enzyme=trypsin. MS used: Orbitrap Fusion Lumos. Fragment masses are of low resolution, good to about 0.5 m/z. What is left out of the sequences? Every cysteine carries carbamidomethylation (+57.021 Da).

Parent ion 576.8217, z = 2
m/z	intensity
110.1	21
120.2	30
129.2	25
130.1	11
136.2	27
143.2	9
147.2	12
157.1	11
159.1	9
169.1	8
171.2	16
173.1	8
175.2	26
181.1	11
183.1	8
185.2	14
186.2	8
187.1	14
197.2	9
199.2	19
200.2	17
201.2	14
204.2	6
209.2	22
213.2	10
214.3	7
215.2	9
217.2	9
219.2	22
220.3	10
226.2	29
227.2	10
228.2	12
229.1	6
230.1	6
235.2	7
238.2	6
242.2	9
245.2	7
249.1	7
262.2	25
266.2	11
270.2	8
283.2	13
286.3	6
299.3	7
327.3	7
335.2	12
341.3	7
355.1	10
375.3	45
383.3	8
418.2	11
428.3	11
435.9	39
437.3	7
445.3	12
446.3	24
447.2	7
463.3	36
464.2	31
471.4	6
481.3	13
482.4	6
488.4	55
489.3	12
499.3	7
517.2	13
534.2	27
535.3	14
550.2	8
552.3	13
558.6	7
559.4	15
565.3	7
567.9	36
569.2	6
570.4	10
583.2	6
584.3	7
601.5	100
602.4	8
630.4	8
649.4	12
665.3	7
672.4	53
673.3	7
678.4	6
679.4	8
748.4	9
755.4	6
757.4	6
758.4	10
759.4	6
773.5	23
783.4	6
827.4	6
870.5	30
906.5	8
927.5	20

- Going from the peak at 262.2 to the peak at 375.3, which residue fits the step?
  The distance between the peaks is 113.1, which fits the residue mass of leucine or isoleucine (L/I), 113.1.

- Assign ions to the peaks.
  175.2 [y1+ +R], 262.2 [y2+ +S], 375.3 [y3+ +L], 488.4 [y4+ +I], 601.5 [y5+ +L], 672.4 [y6+ +A], 773.5 [y7+ +T], 870.5 [y8+ +P], 435.9 [y8++], 927.5 [y9+ +G], 226.2 [b2+ +[Gln->pyro-Glu]-QN], 283.2 [b3+ +G], 481.3 [b5+ +PT], 552.3 [b6+ +A], 665.3 [b7+ +L], 157.1 [y1-H2O+], 245.2 [y2-NH3+], 471.4 [y4-NH3+], 755.4 [y7-H2O+], 209.2 [b2-NH3+], 266.2 [b3-NH3+], 463.3 [b5-H2O+], 534.2 [b6-H2O+], 567.9 [precursor-H2O++], 489.3 [y4+ isotope], 602.4 [y5+ isotope], 673.3 [y6+ isotope]

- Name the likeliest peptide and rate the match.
  [Gln->pyro-Glu]-QNGPTALILSR - 99%

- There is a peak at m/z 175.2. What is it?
  m/z 175.2 corresponds to y1+, i.e. the last residue (R), charge 1+.

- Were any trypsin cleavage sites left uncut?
  No missed cleavages.

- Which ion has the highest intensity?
  The identity of the m/z 601.5 peak is y5+: the last 5 residues (LILSR), charge 1+.